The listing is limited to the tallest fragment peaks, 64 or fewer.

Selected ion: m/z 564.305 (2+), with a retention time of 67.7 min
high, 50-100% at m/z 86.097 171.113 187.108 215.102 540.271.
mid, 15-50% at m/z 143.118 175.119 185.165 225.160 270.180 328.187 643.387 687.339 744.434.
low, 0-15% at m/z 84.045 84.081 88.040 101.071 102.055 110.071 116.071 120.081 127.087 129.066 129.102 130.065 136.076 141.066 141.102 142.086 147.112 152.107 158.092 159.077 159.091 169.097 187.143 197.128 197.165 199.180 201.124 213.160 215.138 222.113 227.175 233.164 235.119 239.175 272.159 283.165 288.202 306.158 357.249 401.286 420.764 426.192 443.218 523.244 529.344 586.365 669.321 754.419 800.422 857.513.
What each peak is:
86.10	imm. L/I
187.11	a(2)+
215.10	b(2)+
540.27	y(4)+
175.12	y(1)+
328.19	b(3)+
687.34	y(5)+
185.17	internal VL-CO
199.18	internal LL-CO
120.08	imm. F
235.12	internal PH
800.42	y(6)+
227.18	internal LL
213.16	internal VL
443.22	y(3)+
306.16	y(2)+
110.07	imm. H
158.09	y(1)-NH3+
523.24	y(4)-NH3+
88.04	a(1)+
426.19	y(3)-NH3+
ID: DVLLFPHMR
Probability: 99%
PTMs: none | Molecular formula: C52H82N14O12S | Intensity explained: 60% | Protein match: Lysine--tRNA ligase (lysS, A0A0B6AJP7) | Organism: Priestia megaterium | Stretches of unproven order: D1-V2
Probable co-eluting peptide: GIVLTGGGALLR, charge 2, m/z 563.85; its peaks: b(2)+ 171.11, b(3)+ 270.18, y(2)+ 288.20, y(3)+ 401.29, y(5)+ 529.34, y(6)+ 586.37, y(7)+ 643.39, y(8)+ 744.43

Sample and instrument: Origin (species): Priestia megaterium NBRC 15308 = ATCC 14581. The sample: strain: NBRC 15308 (ATCC 14581). Digested with trypsin. The measurements were made on Q Exactive.